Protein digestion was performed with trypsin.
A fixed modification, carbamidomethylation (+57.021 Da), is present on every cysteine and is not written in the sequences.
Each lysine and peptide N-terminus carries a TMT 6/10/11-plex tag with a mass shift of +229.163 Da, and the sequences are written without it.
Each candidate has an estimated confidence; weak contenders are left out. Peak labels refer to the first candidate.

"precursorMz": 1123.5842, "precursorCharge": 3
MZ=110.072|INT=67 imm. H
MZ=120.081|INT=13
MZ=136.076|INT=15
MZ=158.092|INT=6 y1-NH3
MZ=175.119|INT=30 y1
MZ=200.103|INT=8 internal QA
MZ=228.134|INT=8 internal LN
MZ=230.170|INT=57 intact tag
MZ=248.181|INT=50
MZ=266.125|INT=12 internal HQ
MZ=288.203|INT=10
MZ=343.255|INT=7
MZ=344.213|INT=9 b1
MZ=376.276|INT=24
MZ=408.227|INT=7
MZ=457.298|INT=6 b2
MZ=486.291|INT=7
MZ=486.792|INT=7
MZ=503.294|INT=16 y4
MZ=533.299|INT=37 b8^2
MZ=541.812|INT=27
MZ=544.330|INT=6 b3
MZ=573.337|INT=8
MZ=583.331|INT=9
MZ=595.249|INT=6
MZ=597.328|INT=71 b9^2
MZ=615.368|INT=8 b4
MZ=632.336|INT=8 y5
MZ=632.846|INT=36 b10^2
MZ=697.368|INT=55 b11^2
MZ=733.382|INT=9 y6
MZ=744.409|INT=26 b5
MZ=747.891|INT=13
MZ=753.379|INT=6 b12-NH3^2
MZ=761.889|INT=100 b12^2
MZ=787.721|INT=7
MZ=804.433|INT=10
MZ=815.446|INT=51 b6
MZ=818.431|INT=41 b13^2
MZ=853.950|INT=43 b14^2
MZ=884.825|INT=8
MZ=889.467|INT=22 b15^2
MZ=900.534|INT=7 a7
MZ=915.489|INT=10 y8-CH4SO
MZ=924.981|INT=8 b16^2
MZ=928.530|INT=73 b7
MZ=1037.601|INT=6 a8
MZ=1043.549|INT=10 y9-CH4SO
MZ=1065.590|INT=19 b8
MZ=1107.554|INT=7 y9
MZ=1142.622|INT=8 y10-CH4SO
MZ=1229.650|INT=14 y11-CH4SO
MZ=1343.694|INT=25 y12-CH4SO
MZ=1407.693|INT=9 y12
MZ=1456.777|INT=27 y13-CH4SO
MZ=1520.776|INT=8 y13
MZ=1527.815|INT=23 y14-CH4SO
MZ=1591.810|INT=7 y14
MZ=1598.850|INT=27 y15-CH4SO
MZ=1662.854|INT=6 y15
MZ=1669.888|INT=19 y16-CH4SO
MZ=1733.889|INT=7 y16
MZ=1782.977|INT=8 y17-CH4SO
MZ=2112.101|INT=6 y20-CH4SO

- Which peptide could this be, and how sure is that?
  NLSAEALHQAEELAAALNSVQVM[+15.9949]TESIQR
Match probability: 99%